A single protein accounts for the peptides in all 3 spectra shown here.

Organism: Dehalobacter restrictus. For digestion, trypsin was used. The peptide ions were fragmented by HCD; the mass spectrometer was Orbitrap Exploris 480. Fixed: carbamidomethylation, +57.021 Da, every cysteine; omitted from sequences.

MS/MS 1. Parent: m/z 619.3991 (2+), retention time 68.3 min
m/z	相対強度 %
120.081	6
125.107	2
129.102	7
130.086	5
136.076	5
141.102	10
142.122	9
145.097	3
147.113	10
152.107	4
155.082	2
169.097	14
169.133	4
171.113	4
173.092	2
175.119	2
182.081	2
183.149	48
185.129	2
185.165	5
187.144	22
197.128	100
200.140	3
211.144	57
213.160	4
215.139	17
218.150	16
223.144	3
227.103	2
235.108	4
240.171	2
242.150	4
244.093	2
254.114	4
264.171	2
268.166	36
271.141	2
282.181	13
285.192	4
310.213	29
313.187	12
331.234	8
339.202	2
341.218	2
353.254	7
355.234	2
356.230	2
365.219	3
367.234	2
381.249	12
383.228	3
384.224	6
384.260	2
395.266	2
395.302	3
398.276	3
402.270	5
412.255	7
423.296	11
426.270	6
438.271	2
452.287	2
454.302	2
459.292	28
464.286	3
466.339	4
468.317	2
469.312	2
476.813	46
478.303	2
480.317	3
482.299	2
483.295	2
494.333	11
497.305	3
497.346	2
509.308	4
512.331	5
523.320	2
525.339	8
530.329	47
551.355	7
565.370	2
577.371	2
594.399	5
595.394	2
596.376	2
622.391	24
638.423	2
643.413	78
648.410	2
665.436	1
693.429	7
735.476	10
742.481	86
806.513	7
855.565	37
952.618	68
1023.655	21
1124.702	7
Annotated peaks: 147.11 (y1), 218.15 (y2), 331.23 (y3), 402.27 (y4), 459.29 (y5), 530.33 (y6), 643.41 (y7), 742.48 (y8), 855.57 (y9), 952.62 (y10), 476.81 (y10++), 1023.66 (y11), 512.33 (y11++), 1124.70 (y12), 215.14 (b2), 383.23 (b4), 129.10 (y1-H2O), 130.09 (y1-NH3), 200.14 (y2-H2O), 384.26 (y4-H2O), 197.13 (b2-H2O), 268.17 (b3-H2O), 365.22 (b4-H2O), 478.30 (b5-H2O), 577.37 (b6-H2O), 187.14 (a2), 355.23 (a4), 141.10 (internal-AP-CO), 145.10 (internal-TA-CO), 155.08 (internal-TA-H2O), 169.10 (internal-AP), 173.09 (internal-TA), 183.15 (internal-PL-CO), 185.13 (internal-LA), 185.17 (internal-LV-CO), 211.14 (internal-PL), 213.16 (internal-LV), 242.15 (internal-LAG), 282.18 (internal-APL), 310.21 (internal-PLV), 313.19 (internal-LAGA), 341.22 (internal-VLAG), 381.25 (internal-APLV), 423.30 (internal-PLVL), 494.33 (internal-PLVLA), 551.36 (internal-PLVLAG)
Interpretation: LTAPLVLAGAIAK
Reliability: very strong

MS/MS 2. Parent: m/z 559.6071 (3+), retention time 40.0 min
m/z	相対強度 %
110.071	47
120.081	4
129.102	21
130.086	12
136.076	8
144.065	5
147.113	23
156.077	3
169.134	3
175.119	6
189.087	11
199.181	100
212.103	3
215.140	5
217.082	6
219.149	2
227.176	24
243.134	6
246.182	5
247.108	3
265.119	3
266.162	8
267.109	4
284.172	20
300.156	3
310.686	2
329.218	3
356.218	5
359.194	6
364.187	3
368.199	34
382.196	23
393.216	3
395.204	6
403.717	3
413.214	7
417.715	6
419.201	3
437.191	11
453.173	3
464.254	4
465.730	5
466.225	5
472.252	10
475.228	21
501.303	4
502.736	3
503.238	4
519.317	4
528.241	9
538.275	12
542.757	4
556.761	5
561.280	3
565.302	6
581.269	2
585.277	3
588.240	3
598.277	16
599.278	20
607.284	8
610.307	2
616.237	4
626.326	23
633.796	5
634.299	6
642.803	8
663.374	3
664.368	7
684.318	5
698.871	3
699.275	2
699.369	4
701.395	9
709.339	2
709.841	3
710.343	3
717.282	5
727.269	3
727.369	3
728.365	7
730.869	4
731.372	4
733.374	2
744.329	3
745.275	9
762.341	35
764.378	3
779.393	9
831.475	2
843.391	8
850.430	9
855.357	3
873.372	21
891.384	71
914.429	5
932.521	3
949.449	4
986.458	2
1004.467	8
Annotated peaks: 147.11 (y1), 246.18 (y2), 393.22 (y3), 464.25 (y4), 565.30 (y5), 728.37 (y6), 843.39 (y7), 914.43 (y8), 730.87 (y13++), 217.08 (b2), 472.25 (b4), 626.33 (b6), 382.20 (b7++), 417.72 (b8++), 949.45 (b9), 475.23 (b9++), 556.76 (b10++), 607.28 (b11++), 642.80 (b12++), 129.10 (y1-H2O), 130.09 (y1-NH3), 329.22 (y3-CH4SO), 501.30 (y5-CH4SO), 664.37 (y6-CH4SO), 779.39 (y7-CH4SO), 850.43 (y8-CH4SO), 698.87 (y13-CH4SO++), 466.23 (b9-H2O++), 598.28 (b11-H2O++), 633.80 (b12-H2O++), 189.09 (a2), 538.28 (p-CH4SO+++), 110.07 (immonium H), 136.08 (immonium Y), 634.30 (b12-H2O++ 13C), 699.37 (y13-CH4SO++ 13C), 731.37 (y13++ 13C)
Interpretation: DTVRPGHADYTAM(ox)VK
Reliability: very strong

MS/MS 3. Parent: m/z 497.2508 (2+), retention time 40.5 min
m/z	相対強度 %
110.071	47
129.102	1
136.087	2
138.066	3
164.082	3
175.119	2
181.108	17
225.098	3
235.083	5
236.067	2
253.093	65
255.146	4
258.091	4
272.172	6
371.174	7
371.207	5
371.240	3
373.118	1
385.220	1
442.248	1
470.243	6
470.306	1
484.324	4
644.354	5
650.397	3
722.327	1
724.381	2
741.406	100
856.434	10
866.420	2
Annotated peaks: 175.12 (y1), 272.17 (y2), 371.24 (y3), 484.32 (y4), 644.35 (y5), 741.41 (y6), 371.21 (y6++), 856.43 (y7), 253.09 (b2), 722.33 (b6), 255.15 (y2-NH3), 724.38 (y6-NH3), 235.08 (b2-H2O), 225.10 (a2), 258.09 (internal-PC), 371.17 (internal-PCI), 373.12 (internal-DPC), 470.24 (internal-PCIV), 110.07 (immonium H)
Interpretation: HDPCIVPR
Reliability: very strong

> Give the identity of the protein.
Chorismate synthase (aroC, A0A857DFM8).

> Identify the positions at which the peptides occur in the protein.
DTVRPGHADYTAMVK (99-113), LTAPLVLAGAIAK (130-142), HDPCIVPR (332-339).

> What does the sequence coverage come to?
10% of the sequence (36 out of 366 residues).